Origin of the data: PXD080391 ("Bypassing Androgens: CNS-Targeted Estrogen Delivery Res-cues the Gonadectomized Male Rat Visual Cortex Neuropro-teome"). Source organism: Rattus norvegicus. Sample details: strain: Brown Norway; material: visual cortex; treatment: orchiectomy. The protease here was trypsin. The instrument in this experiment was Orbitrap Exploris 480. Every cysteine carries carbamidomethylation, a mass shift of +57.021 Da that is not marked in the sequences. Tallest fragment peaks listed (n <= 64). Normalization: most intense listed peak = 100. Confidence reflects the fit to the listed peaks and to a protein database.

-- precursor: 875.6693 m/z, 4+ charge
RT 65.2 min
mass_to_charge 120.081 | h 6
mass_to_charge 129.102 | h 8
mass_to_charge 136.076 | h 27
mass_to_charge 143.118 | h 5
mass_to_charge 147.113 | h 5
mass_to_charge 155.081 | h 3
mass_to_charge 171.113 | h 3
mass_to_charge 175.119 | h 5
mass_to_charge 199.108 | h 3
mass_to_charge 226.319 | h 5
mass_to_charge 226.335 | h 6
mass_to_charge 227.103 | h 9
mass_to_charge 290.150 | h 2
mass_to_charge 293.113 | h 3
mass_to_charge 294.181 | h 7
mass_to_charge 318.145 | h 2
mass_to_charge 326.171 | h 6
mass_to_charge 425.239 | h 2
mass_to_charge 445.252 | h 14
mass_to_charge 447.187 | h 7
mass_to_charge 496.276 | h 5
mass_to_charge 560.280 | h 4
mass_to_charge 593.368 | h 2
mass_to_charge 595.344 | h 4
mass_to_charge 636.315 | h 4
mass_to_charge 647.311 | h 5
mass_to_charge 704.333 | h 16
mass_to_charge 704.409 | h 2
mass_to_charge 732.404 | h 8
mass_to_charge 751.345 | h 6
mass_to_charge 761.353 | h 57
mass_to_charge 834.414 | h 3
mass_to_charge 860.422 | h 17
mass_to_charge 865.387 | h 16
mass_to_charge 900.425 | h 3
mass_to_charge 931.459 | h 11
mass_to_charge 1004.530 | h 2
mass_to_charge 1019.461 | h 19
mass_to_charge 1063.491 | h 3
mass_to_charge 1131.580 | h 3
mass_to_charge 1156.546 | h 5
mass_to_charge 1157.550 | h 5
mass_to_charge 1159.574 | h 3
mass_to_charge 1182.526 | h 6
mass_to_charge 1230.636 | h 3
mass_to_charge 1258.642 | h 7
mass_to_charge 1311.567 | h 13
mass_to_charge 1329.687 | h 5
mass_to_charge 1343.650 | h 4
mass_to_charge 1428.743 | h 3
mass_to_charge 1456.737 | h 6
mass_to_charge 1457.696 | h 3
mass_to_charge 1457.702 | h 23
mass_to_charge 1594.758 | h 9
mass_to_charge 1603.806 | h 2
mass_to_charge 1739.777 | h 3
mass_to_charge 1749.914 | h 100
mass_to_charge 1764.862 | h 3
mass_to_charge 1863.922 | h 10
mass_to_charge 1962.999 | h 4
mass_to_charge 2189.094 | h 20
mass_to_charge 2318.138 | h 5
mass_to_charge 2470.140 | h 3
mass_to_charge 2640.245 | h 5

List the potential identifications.
KCFSIDNPGYEPEVVAVHPGGDTVAVGGSDGNVR (very strong, 99%)

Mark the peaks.
175.119 (y1); 445.252 (y4); 560.280 (y5); 647.311 (y6); 704.333 (y7); 761.353 (y8); 860.422 (y9); 931.459 (y10); 1131.580 (y12); 1457.696 (y16); 1594.758 (y17); 1764.862 (y19); 1863.922 (y20); 1962.999 (y21); 2189.094 (y23); 2318.138 (y24); 1159.574 (y24++); 636.315 (b5); 751.345 (b6); 865.387 (b7); 1019.461 (b9); 1182.526 (b10); 1311.567 (b11); 2470.140 (b23); 2640.245 (b25); 143.118 (internal VA-CO); 155.081 (internal PG); 171.113 (internal VA); 199.108 (internal EP-CO); 227.103 (internal EP); 293.113 (internal YE); 318.145 (internal PGY); 326.171 (internal PEV); 425.239 (internal PEVV); 447.187 (internal PGYE); 496.276 (internal PEVVA); 595.344 (internal PEVVAV); 120.081 (imm. F); 136.076 (imm. Y)

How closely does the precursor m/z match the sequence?
Since the calculated m/z is 875.6691, the error works out to +0.2 ppm.

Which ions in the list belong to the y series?
y1, y4, y5, y6, y7, y8, y9, y10, y12, y16, y17, y19, y20, y21, y23 and y24.